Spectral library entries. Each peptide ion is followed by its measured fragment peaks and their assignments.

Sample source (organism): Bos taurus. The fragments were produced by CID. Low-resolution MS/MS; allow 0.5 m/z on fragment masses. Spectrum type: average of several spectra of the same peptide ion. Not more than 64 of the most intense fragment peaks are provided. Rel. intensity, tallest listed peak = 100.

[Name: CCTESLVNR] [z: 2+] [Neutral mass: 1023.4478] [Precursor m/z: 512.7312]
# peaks
175.2	2 y1+,
207.1	1,
213.2	2,
231.2	3,
272.3	3,
274.2	3,
289.2	26 y2+,
290.2	3,
308.1	3 b3+,
385.3	2,
388.3	62 y3+,
389.4	6 y3+ 13C,
392.1	5,
400.9	100 y7-H2O++,
402.0	1,
409.9	28 y7++,
411.1	1,
419.1	11 b4-H2O+,
420.2	1 b4-H2O+ 13C,
437.1	9 b4+,
438.2	1 b4+ 13C,
452.5	1,
454.6	2,
470.2	2,
471.0	2,
472.2	4,
478.1	7,
478.9	1,
481.6	2,
486.9	73,
488.2	2,
490.3	3,
495.0	55,
495.9	5,
501.4	18 y4+,
502.5	2 y4+ 13C,
503.8	58 parent-H2O++,
504.9	2,
524.2	2 b5+,
570.5	2,
585.3	1,
588.4	46 y5+,
589.5	7 y5+ 13C,
601.2	11,
602.2	2,
609.3	1,
619.2	15 b6-H2O+,
620.3	2,
637.2	21 b6+,
638.3	3 b6+ 13C,
647.4	1,
699.6	2,
700.3	3,
717.5	14 y6+,
718.3	9,
719.3	1,
736.3	14 b7+,
737.3	3 b7+ 13C,
818.5	5 y7+,
819.6	1 y7+ 13C,
832.3	1,
833.4	1,
850.3	3 b8+,
908.5	1
Assignment confidence: 0.99